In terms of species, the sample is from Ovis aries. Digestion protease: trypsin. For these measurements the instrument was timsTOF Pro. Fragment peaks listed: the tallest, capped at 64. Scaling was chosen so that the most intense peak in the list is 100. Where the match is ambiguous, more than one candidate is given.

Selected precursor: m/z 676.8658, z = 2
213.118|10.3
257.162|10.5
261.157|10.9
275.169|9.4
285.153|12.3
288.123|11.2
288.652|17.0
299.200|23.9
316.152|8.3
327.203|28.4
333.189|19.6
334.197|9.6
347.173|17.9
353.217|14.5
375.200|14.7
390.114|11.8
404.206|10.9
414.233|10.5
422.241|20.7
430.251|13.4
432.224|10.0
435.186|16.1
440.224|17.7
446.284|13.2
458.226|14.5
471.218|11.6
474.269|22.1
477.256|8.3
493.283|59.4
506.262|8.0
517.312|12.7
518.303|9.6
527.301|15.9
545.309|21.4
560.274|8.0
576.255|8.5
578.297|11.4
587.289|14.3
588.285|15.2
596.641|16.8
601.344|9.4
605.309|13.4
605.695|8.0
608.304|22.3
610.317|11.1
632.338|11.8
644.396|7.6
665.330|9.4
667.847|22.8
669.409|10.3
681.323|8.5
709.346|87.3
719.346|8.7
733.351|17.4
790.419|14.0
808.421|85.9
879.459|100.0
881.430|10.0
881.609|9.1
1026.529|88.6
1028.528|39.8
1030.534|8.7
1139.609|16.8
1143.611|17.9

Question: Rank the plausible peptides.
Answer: GGVLFAVTDAFQK (high)

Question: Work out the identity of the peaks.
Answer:
879.459 y8
1026.529 y9
709.346 y6
808.421 y7
493.283 y4
327.203 b4
608.304 y5
474.269 b5
545.309 b6
422.241 y3
347.173 internal-AFQ
1139.609 y10
435.186 internal-TDAF
527.301 b6-H2O
790.419 y7-H2O
517.312 a6
257.162 y2-H2O
275.169 y2
316.152 internal-VTD

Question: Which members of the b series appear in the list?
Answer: b4, b5 and b6.